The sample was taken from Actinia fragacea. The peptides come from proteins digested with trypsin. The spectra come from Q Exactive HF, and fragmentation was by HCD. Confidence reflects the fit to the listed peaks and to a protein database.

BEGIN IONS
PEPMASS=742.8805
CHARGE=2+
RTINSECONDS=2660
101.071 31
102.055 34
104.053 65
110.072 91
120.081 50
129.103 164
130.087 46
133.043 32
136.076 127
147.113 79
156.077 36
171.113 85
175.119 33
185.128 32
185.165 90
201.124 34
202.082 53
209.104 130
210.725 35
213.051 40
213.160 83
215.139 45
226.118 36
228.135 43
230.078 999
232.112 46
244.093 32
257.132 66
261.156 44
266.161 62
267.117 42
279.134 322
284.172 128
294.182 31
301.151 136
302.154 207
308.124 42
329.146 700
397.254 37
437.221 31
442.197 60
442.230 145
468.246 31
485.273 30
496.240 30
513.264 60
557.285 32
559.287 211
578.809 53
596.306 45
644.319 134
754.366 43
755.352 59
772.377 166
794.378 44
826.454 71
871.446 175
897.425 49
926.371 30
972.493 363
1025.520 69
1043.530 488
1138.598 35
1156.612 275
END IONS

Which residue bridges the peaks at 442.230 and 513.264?
A residue mass of 71.037, that of alanine (A), matches the observed gap of 71.034.

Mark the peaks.
y_1 = 147.113 | y_2 = 284.172 | y_3 = 397.254 | y_4 = 557.285 | y_5 = 644.319 | y_6 = 772.377 | y_7 = 871.446 | y_8 = 972.493 | y_9 = 1043.530 | y_10 = 1156.612 | y_10^2+ = 578.809 | b_2 = 230.078 | b_3 = 329.146 | b_4 = 442.230 | b_5 = 513.264 | y_1-H2O = 129.103 | y_1-NH3 = 130.087 | y_2-H2O = 266.161 | y_6-H2O = 754.366 | y_6-NH3 = 755.352 | y_9-H2O = 1025.520 | y_10-H2O = 1138.598 | b_2-NH3 = 213.051 | b_5-NH3 = 496.240 | b_6-H2O = 596.306 | a_2 = 202.082 | a_3 = 301.151 | a_5 = 485.273 | LA internal = 185.128 | VL-CO internal = 185.165 | TV internal = 201.124 | VL internal = 213.160 | VQ internal = 228.135 | imm(Q) = 101.071 | imm(H) = 110.072 | imm(C(cam)) = 133.043

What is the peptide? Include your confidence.
1) DNVLATVQSC[Carbamidomethyl]IHK (0.99)

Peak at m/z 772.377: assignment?
m/z 772.377 is assigned as y_6, that is, the last 6 residues (QSCIHK), charge 1+.

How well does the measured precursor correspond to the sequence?
From the calculated m/z, 742.8799, an error of +0.8 ppm follows.

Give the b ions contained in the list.
b2, b3, b4 and b5.